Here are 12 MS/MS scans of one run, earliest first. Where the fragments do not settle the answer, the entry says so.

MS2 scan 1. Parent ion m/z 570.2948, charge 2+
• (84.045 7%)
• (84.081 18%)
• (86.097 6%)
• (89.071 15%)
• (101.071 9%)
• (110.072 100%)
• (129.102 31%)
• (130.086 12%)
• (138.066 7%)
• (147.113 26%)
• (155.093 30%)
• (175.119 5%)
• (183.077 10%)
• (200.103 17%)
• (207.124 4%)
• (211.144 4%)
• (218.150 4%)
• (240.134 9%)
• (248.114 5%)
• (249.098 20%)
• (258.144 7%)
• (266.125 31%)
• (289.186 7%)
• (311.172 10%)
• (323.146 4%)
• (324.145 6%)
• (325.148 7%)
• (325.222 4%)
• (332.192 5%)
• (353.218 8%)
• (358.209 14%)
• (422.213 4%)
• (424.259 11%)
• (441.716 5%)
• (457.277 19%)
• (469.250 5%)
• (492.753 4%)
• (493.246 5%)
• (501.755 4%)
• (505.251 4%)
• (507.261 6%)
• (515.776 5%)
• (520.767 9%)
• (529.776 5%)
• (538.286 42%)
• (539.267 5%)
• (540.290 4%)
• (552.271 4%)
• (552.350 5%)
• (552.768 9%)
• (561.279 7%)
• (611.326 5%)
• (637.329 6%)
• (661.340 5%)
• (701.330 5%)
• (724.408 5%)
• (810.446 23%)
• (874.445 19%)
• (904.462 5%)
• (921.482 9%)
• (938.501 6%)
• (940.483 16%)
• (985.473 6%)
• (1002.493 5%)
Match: AQSELAAH[Carbamidomethyl]QK
Assignment confidence: 0.70
Annotation:
84.045	imm E-H2O
84.081	imm K-NH3
86.097	imm L/I
101.071	imm Q
110.072	imm H
129.102	y(1)-H2O
130.086	y(1)-NH3
147.113	y(1)
183.077	b(2)-NH3
200.103	b(2)
258.144	y(2)-NH3
469.250	y(3)
540.290	y(4)
611.326	y(5)
724.408	y(6)
940.483	y(8)

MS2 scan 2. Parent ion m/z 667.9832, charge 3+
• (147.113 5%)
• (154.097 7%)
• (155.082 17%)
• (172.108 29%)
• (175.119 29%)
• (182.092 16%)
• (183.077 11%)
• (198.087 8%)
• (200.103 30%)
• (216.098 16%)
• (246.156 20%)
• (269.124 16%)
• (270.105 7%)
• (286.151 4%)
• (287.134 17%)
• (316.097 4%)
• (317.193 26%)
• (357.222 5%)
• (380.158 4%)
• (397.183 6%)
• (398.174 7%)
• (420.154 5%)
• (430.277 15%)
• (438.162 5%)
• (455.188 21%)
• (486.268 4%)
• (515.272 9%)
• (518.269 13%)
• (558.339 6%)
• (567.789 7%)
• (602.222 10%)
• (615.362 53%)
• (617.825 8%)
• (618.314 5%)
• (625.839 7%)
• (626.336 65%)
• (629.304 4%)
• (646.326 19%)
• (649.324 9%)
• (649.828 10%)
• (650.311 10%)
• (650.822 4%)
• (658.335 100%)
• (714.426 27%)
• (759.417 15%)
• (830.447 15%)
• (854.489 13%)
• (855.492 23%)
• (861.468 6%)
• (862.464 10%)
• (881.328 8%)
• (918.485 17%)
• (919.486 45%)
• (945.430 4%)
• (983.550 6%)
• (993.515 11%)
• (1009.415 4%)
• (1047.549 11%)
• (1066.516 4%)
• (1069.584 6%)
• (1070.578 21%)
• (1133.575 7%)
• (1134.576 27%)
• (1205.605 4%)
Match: ISREEC[Trioxidation]DKYALQSQQR
Assignment confidence: 0.40
Annotation:
175.119	y(1)
286.151	y(2)-NH3
357.222	b(3)
486.268	b(4)
518.269	y(4)
629.304	y(5)-NH3
646.326	y(5)
759.417	y(6)
830.447	y(7)
881.328	b(7)
993.515	y(8)
1009.415	b(8)

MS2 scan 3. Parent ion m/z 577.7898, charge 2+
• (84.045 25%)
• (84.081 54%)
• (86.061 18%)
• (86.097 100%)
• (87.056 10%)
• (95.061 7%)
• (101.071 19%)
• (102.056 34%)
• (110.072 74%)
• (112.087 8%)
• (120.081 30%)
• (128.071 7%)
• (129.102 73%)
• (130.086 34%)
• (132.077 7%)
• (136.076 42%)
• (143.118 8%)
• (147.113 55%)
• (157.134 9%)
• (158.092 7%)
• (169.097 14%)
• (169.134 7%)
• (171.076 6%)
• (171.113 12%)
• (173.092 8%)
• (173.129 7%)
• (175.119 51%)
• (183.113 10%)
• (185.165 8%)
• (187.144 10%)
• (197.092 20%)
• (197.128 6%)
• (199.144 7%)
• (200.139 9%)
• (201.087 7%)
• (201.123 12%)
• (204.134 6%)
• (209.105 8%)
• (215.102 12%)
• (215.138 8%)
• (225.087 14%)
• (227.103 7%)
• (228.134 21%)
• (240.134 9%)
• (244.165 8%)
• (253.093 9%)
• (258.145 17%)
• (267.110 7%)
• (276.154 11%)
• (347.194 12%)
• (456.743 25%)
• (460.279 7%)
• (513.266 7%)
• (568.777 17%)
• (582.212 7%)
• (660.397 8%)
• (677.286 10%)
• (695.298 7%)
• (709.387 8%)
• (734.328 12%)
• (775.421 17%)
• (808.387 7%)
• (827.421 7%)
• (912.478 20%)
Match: [Acetyl]-AEHDSILAEK
Assignment confidence: 0.80
Annotation:
84.045	imm E-H2O
84.081	imm K-NH3
86.061	a(1)
86.097	imm L/I
102.056	imm E
110.072	imm H
129.102	y(1)-H2O
130.086	y(1)-NH3
147.113	y(1)
173.092	int AE-CO
173.129	int SI-CO
183.113	int SI-H2O
201.087	int AE
201.123	int SI
215.102	a(2)
225.087	b(2)-H2O
253.093	int HD
258.145	y(2)-H2O
267.110	int EH
276.154	y(2)
347.194	y(3)
456.743	y(8)^2
460.279	y(4)
568.777	parent-H2O^2
582.212	b(5)
660.397	y(6)
677.286	b(6)-H2O
695.298	b(6)
775.421	y(7)
808.387	b(7)
912.478	y(8)

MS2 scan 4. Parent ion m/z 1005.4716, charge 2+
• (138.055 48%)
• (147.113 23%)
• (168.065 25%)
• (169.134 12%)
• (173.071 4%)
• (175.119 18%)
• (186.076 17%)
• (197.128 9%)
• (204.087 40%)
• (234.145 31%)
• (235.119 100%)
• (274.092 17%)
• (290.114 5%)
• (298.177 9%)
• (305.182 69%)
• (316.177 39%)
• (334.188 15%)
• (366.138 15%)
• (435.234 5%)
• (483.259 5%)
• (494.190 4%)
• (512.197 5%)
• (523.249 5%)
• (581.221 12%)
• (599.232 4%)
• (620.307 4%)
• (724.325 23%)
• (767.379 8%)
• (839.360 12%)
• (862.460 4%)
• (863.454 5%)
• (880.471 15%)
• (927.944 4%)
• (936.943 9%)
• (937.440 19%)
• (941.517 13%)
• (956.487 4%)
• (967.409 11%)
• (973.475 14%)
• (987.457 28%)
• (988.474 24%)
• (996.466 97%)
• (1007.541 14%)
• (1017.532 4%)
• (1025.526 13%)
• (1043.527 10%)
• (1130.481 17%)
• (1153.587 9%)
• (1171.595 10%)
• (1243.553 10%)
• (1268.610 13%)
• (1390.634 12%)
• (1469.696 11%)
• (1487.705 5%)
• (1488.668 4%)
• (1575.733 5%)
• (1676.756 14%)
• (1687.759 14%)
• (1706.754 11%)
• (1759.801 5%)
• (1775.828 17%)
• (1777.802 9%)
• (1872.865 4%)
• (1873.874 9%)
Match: HPVTGQFLYQDSNW[Dioxidation]ASK
Assignment confidence: 0.90
Bond coverage: 14 of 16
Protein's organism: Homo sapiens
Annotation:
147.113	y(1)
169.134	int PV-CO
197.128	int PV
234.145	y(2)
235.119	b(2)
290.114	int W[Dioxidation]A
298.177	int PVT
305.182	y(3)
316.177	b(3)-H2O
334.188	b(3)
435.234	b(4)
483.259	int PVTGQ
494.190	int YQDS
523.249	y(4)
620.307	b(6)
724.325	y(6)
767.379	b(7)
839.360	y(7)
862.460	b(8)-H2O
863.454	b(8)-NH3
880.471	b(8)
927.944	y(16)-H2O^2
936.943	y(16)^2
937.440	y(16)^2+i
967.409	y(8)
996.466	parent-H2O^2
1025.526	b(9)-H2O
1043.527	b(9)
1130.481	y(9)
1153.587	b(10)-H2O
1171.595	b(10)
1243.553	y(10)
1268.610	b(11)-H2O
1390.634	y(11)
1469.696	b(13)-H2O
1487.705	b(13)
1575.733	y(13)
1676.756	y(14)
1687.759	b(14)-H2O
1759.801	b(15)-NH3
1775.828	y(15)
1872.865	y(16)
1873.874	y(16)+i

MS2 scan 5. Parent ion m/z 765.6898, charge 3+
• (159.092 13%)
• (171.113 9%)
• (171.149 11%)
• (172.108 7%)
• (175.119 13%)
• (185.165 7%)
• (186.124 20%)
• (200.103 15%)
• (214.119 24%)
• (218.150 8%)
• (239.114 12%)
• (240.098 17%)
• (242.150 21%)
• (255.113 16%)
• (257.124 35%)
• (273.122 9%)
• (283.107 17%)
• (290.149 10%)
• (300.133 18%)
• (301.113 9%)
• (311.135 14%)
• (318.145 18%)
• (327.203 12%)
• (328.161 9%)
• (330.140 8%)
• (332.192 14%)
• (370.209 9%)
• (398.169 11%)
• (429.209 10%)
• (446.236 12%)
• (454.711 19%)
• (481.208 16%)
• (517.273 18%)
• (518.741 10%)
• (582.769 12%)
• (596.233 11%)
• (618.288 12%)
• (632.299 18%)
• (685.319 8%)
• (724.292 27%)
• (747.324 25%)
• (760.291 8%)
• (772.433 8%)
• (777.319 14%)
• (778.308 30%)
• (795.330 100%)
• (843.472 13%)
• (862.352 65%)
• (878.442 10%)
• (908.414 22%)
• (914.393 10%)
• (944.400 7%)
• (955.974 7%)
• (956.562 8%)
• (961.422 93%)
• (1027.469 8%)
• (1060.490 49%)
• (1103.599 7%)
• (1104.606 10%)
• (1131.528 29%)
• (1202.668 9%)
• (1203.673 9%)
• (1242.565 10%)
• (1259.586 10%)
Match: [Acetyl]-QFYDQALQQAVVDDDANNAK
Assignment confidence: 0.90
Bond coverage: 17 of 19
Protein's organism: Homo sapiens
Annotation:
171.113	int AV
172.108	int QA-CO
200.103	int QA
218.150	y(2)
242.150	int LQ
257.124	int QQ
290.149	a(2)
300.133	b(2)-H2O
301.113	int DAN
318.145	b(2)
328.161	int QQA
332.192	y(3)
370.209	int LQQ
429.209	y(4)-NH3
446.236	y(4)
481.208	b(3)
517.273	y(5)
596.233	b(4)
632.299	y(6)
685.319	y(13)-H2O^2
724.292	b(5)
747.324	y(7)
777.319	b(6)-H2O
778.308	b(6)-NH3
795.330	b(6)
862.352	y(8)
908.414	b(7)
944.400	y(9)-NH3
961.422	y(9)
1060.490	y(10)
1131.528	y(11)
1242.565	y(12)-NH3
1259.586	y(12)

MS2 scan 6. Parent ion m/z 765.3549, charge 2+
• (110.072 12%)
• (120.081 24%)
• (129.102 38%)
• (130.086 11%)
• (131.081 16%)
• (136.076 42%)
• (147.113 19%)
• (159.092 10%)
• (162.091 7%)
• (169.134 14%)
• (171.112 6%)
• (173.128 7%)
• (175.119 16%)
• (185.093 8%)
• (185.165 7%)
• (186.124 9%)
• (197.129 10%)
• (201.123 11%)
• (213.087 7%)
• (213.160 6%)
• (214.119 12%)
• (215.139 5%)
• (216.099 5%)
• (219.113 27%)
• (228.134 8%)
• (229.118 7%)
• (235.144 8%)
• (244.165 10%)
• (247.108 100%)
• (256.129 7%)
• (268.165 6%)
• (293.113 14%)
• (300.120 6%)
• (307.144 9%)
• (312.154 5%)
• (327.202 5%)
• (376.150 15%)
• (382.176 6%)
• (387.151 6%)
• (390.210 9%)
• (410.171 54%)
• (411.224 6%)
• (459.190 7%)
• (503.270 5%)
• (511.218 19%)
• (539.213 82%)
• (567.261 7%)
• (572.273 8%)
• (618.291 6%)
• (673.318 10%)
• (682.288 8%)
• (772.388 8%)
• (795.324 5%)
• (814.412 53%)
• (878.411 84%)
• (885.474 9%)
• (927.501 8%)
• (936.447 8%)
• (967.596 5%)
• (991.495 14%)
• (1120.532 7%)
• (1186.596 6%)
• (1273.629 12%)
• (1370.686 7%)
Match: [Delta:H(2)C(2)]-YGYEIPVDM[Oxidation]LC[Carbamidomethyl]K
Assignment confidence: 0.90
Bond coverage: 8 of 11
Protein's organism: Homo sapiens
Annotation:
129.102	y(1)-H2O
130.086	y(1)-NH3
136.076	imm Y
147.113	y(1)
162.091	a(1)
169.134	int PV-CO
197.129	int PV
219.113	a(2)
247.108	b(2)
293.113	int YE
307.144	y(2)
312.154	int PVD
382.176	a(3)
410.171	b(3)
459.190	int PVDM[Oxidation]
511.218	a(4)
539.213	b(4)
567.261	y(4)
572.273	int PVDM[Oxidation]L
618.291	y(5)-CH4SO
682.288	y(5)
814.412	y(7)-CH4SO
878.411	y(7)
927.501	y(8)-CH4SO
991.495	y(8)
1120.532	y(9)

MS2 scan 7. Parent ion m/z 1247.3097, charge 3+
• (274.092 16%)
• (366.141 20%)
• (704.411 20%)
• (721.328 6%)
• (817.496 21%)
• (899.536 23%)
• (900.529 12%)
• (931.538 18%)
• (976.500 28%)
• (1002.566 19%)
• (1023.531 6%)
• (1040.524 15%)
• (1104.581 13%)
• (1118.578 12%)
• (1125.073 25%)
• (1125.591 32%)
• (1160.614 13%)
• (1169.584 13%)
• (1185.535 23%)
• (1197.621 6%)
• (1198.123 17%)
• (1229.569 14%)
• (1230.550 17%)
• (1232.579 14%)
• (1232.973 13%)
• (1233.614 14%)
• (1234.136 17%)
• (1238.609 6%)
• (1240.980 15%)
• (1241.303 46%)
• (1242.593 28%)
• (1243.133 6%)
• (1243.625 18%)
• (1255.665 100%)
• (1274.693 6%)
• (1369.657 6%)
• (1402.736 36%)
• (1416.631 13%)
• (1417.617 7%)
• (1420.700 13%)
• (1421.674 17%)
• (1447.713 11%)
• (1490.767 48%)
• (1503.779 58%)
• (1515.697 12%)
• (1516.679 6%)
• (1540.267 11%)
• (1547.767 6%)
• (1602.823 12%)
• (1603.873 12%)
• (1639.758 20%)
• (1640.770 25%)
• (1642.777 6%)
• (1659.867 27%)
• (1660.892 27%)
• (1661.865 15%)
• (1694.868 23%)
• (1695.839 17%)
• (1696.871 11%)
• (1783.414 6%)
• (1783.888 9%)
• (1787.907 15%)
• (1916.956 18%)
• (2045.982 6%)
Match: RVYATILNAGTNTDGFKEQGVTFPSGDIQEQLIR with an M+1 precursor
Assignment confidence: 0.70
Also possible: RVYATILNAGTNTDGFKEQ[Deamidated]GVTFPSGDIQEQLIR [0.20]
Either deamidation, or the instrument picked a heavier isotope.
Protein's organism: Homo sapiens
Annotation (first sequence):
704.411	b(6)
817.496	b(7)
899.536	y(7)
931.538	b(8)
976.500	b(18)^2
1002.566	b(9)
1040.524	b(19)^2
1118.578	b(21)^2
1125.073	y(20)^2
1233.614	b(23)-H2O^2
1234.136	b(23)-NH3^2
1240.980	parent-H2O^3
1241.303	parent-NH3^3
1255.665	y(11)
1274.693	b(12)
1402.736	y(12)
1420.700	b(27)^2
1490.767	b(14)
1503.779	y(13)
1547.767	b(15)
1602.823	y(14)
1659.867	y(15)
1694.868	b(16)
1783.414	y(33)-NH3^2
1787.907	y(16)
1916.956	y(17)

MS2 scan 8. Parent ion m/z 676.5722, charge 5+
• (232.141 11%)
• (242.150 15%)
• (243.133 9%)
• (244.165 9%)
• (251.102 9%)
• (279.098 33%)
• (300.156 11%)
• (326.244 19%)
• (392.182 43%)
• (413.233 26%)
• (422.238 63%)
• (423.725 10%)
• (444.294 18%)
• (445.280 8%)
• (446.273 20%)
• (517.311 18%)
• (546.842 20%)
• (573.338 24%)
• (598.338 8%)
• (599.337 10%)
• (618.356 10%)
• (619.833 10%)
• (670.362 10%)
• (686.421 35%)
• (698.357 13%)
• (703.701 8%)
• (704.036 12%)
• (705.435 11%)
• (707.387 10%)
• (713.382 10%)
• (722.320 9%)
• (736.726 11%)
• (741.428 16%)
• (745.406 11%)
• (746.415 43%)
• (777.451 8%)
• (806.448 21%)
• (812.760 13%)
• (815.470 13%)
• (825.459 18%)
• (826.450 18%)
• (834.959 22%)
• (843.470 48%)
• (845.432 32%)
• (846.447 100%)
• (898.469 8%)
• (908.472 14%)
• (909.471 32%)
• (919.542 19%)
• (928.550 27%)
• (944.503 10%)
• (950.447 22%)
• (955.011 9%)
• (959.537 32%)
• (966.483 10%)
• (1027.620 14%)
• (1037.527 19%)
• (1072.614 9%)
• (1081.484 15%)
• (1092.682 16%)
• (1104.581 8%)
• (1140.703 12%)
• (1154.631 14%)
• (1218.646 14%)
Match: VPLFIRPEDDDEKQLLVEAIDVPAGTATLGR with an M+1 precursor
Assignment confidence: 0.90
Bond coverage: 10 of 30
Protein's organism: Homo sapiens
Annotation:
232.141	y(2)
300.156	int VEA
326.244	int LLV
413.233	y(9)-H2O^2
422.238	y(9)^2
446.273	y(4)
517.311	y(5)
618.356	y(6)
736.726	b(19)^3
746.415	y(8)
812.760	b(21)^3
825.459	y(9)-H2O
826.450	y(9)-NH3
843.470	y(9)
898.469	b(15)^2
955.011	b(16)^2
1104.581	b(19)^2
1218.646	b(21)^2

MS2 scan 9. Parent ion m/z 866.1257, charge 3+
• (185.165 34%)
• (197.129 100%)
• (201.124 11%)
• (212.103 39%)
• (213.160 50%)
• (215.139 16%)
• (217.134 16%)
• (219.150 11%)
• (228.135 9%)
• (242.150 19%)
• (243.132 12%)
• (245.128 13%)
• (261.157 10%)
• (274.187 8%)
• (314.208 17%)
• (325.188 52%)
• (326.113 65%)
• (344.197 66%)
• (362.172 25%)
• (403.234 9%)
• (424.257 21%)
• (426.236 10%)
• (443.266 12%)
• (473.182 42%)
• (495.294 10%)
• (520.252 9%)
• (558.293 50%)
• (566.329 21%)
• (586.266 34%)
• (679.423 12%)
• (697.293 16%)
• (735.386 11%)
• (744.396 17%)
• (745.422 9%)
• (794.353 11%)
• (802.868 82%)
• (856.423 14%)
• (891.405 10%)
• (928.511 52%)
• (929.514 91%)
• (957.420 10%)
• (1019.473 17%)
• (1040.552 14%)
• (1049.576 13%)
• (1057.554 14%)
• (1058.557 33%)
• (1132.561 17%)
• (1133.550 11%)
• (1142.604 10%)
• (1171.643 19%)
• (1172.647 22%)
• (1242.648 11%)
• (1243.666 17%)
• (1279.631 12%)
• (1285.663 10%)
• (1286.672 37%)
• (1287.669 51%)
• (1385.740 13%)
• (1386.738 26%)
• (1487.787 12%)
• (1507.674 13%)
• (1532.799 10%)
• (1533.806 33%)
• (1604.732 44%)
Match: VLTPNLVAALPPSTHGAGWQLFC[Trioxidation]R
Assignment confidence: 0.40
Annotation:
185.165	a(2)
213.160	b(2)
242.150	int VAA
314.208	b(3)
325.188	int PNL
326.113	y(2)
424.257	int PNLV
426.236	int LTPN
473.182	y(3)
495.294	int PNLVA
520.252	int PPSTH
566.329	int PNLVAA
586.266	y(4)
697.293	y(5)-NH3
794.353	y(14)-NH3^2
802.868	y(14)^2
957.420	y(7)
1133.550	y(21)-NH3^2
1507.674	y(13)
1604.732	y(14)

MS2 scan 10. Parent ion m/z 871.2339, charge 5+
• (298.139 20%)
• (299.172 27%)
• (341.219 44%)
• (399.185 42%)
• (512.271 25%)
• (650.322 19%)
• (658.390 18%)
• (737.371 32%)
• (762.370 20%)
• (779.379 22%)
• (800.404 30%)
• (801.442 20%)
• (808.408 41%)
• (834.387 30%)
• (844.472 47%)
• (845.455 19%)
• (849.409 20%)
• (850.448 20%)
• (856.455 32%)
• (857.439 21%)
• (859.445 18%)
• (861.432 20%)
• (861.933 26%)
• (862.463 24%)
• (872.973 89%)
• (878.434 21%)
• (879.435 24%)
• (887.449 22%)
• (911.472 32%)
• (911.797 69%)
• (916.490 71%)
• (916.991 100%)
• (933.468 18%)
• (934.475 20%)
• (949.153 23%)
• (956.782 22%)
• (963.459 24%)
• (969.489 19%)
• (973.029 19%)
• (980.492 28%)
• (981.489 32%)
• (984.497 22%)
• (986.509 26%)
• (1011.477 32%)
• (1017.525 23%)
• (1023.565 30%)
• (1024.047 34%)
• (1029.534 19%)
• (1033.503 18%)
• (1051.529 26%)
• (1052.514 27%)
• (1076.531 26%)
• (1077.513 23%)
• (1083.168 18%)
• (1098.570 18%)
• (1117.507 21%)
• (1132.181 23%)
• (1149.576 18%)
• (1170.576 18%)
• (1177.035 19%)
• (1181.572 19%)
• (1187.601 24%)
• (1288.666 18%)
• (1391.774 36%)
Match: unassigned

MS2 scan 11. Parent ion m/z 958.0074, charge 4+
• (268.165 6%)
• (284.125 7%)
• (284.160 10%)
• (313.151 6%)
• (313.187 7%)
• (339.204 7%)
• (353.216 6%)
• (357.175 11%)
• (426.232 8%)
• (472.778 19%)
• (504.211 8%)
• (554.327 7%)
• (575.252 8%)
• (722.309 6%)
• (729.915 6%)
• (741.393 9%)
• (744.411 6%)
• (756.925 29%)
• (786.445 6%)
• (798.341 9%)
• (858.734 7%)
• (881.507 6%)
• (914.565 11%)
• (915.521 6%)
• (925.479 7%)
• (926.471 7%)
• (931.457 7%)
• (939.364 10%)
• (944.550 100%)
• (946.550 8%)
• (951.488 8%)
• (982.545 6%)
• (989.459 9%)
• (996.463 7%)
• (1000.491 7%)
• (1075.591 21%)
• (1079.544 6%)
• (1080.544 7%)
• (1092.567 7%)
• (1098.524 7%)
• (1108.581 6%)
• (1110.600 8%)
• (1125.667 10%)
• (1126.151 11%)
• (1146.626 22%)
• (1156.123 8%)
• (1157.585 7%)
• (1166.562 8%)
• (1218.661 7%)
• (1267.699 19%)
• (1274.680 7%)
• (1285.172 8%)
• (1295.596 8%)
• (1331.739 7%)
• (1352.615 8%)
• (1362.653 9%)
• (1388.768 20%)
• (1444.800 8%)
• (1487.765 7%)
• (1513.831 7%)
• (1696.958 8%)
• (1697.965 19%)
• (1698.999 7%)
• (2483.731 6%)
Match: DAAVM[Oxidation]AFGC[Carbamidomethyl]ILEGPEPSQ[Deamidated]LKPLVIQAMPTLIELMK with an M+1 precursor
Assignment confidence: 0.40
Also possible: DAAVM[Oxidation]AFGC[Carbamidomethyl]ILEGPEPSQLKPLVIQ[Deamidated]AMPTLIELMK with an M+1 precursor [0.40]; DAAVM[Oxidation]AFGC[Carbamidomethyl]ILEGPEPSQLKPLVIQAMPTLIELMK with an M+2 precursor [0.10]
Either deamidation, or the instrument picked a heavier isotope.
Protein's organism: Homo sapiens
Annotation (first sequence):
284.125	int EGP
313.187	int IQA
357.175	b(4)
472.778	y(8)^2
504.211	b(5)
575.252	b(6)
722.309	b(7)
939.364	b(9)
944.550	y(8)
1075.591	y(9)
1126.151	y(20)^2
1146.626	y(10)
1267.699	y(23)^2
1274.680	y(11)
1388.768	y(25)^2
1696.958	y(15)
1697.965	y(15)+i

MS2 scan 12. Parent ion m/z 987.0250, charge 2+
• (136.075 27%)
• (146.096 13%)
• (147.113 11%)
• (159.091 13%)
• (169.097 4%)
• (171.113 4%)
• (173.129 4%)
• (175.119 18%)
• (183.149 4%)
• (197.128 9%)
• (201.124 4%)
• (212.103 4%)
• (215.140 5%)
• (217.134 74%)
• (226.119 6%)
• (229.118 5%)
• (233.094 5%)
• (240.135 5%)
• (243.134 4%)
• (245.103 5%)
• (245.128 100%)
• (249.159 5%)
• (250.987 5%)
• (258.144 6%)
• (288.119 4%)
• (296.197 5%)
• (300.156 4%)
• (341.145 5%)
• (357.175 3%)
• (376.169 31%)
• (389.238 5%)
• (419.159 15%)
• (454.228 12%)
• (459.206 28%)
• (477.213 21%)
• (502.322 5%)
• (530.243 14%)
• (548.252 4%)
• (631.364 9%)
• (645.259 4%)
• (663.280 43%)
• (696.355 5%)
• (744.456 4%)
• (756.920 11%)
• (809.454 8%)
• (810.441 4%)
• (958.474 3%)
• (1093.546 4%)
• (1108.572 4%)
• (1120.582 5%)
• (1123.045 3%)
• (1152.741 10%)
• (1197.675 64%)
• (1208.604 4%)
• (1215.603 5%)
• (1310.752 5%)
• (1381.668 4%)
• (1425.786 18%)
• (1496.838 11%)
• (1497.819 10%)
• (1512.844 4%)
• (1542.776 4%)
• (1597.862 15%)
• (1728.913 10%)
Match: [Delta:H(2)C(2)]-AFMTADLPNELIELLEK
Assignment confidence: 0.90
Bond coverage: 11 of 16
Annotation:
147.113	y(1)
201.124	int DL-CO
212.103	int PN
215.140	int EL-CO
217.134	a(2)
229.118	int DL
233.094	int MT
243.134	int EL
245.128	b(2)
258.144	y(2)-H2O
288.119	int TAD
300.156	int ADL
341.145	int PNE
357.175	int NEL
376.169	b(3)
389.238	y(3)
419.159	int MTAD
454.228	int LPNE
459.206	b(4)-H2O
477.213	b(4)
502.322	y(4)
530.243	b(5)-H2O
548.252	b(5)
631.364	y(5)
645.259	b(6)-H2O
663.280	b(6)
696.355	int PNELIE
744.456	y(6)
1197.675	y(10)
1310.752	y(11)
1425.786	y(12)
1496.838	y(13)
1597.862	y(14)
1728.913	y(15)

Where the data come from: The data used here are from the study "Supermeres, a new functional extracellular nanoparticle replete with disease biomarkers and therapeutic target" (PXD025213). Taxon: Homo sapiens. The digest was prepared with trypsin. Precursors were fragmented using HCD; instrument: Q Exactive Plus.